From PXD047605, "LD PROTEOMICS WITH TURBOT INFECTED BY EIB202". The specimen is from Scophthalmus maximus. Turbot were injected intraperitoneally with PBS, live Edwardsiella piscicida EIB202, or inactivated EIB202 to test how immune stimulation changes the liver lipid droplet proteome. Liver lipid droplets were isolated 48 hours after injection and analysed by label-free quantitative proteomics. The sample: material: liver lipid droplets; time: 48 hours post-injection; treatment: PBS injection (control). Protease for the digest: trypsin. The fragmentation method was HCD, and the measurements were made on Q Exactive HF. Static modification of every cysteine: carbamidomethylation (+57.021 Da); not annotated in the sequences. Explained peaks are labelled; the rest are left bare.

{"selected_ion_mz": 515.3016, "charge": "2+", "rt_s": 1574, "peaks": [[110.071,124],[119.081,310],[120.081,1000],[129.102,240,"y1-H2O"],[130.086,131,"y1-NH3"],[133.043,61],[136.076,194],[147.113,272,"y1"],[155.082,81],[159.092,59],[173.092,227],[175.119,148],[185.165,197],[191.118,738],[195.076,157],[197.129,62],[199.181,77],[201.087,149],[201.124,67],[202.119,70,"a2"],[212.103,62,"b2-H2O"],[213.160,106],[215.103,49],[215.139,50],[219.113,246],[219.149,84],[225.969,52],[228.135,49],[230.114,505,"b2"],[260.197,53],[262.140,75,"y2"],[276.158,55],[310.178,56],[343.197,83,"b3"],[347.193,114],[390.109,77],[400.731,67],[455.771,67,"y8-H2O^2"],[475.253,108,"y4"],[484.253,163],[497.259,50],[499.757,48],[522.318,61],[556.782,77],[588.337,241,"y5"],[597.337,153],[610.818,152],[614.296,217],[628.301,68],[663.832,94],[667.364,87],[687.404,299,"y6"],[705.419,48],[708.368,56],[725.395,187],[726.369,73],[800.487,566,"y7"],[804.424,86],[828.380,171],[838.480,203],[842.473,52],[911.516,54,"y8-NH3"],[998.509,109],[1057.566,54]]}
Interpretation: TQLVLNVDK, secure, 99%
Precursor error: +2.0 ppm
Matched intensity: 29%
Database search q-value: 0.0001
Observed mass: 1028.589 Da
Residues whose order the peaks leave open: T1-Q2, N6-V7
Looks chimeric with: AFVDNCLQLHAEK (3+, m/z 515.59): b2 219.113, y2 276.158, y3 347.193, y4 484.253, y5 597.337, y6 725.395, y7 838.480, y8 998.509